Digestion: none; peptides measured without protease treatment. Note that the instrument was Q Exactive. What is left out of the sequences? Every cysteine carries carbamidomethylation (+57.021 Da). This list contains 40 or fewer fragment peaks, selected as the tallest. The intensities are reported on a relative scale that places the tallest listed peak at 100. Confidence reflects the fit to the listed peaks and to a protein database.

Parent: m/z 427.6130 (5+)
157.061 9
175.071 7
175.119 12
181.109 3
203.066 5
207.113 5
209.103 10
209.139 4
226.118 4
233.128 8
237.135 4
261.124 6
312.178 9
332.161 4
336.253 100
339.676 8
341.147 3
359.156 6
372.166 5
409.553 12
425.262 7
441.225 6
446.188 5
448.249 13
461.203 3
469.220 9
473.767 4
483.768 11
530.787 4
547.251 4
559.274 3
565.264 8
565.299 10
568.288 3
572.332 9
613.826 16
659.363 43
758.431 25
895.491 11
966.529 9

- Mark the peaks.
  y1	175.119
y2	312.178
y3	425.262
y4	572.332
y5	659.363
y6	758.431
y7	895.491
y7²⁺	448.249
y8	966.529
y8²⁺	483.768
y9²⁺	565.299
y10²⁺	613.826
y10³⁺	409.553
b5	559.274
b8-NH3²⁺	446.188
int(DS-CO)	175.071
int(AH-CO)	181.109
int(DS)	203.066
int(AH)	209.103
int(HV-CO)	209.139
int(PY-CO)	233.128
int(HV)	237.135
int(PY)	261.124
int(PYA)	332.161
int(DKD)	359.156
int(YAH)	372.166
int(PYAH)	469.220
int(PYAHV)	568.288

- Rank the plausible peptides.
  1. LDKDSFSDPYAHVSFLHR (prob. 99%)

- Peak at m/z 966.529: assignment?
  You are looking at y8 at m/z 966.529, which corresponds to the last 8 residues (AHVSFLHR), charge 1+.

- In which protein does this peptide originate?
  Myoferlin (Myof, Q69ZN7, Mus musculus), residues 1141 to 1158.

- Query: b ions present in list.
  b5.